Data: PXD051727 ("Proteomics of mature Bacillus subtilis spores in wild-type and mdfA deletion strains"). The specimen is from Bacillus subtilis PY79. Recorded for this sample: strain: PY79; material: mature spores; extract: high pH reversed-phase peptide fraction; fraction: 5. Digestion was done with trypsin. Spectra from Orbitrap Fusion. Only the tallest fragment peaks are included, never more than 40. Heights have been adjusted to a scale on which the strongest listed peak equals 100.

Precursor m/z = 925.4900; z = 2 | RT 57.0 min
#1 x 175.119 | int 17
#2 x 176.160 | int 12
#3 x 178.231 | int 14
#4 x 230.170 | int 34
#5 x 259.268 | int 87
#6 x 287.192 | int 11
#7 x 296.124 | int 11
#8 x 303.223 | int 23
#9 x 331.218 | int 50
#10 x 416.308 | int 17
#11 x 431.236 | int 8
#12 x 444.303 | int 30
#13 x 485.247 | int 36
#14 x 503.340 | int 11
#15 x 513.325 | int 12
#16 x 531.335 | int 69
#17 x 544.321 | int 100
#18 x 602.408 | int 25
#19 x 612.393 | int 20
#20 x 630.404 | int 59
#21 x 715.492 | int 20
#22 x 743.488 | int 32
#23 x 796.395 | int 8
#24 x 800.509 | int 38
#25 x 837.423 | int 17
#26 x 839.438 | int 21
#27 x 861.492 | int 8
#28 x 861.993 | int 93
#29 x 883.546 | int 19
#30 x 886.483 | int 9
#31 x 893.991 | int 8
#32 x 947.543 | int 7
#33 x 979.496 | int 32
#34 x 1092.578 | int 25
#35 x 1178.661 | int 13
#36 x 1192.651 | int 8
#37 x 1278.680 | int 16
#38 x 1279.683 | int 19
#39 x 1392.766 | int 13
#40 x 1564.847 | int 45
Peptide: [+229.1629]-TISVIGM[+15.9949]PM[+15.9949]DLGQAR
Conf.: very high, 99%
Modified residues: a TMT 6/10/11-plex tag on the N-terminus, oxidation on M7 and oxidation on M9 | Monoisotopic mass: 1848.9640 Da | Bond coverage: 10 of 14 | From protein: Arginase (rocF, P39138) | Position in protein: 4-18 | Organism: Bacillus subtilis | Residues the ladder does not order: P8-D10, G12-A14
Ion assignments:
544.321 → y5+
531.335 → b3+
630.404 → b4+
331.218 → b1+
800.509 → b6+
230.170 → intact tag
743.488 → b5+
444.303 → b2+
602.408 → a4+
303.223 → a1+
839.438 → y8-CH4SO+
612.393 → b4-H2O+
715.492 → a5+
883.546 → b7-CH4SO+
175.119 → y1+
416.308 → a2+
513.325 → b3-H2O+
503.340 → a3+
431.236 → y4+
947.543 → b7+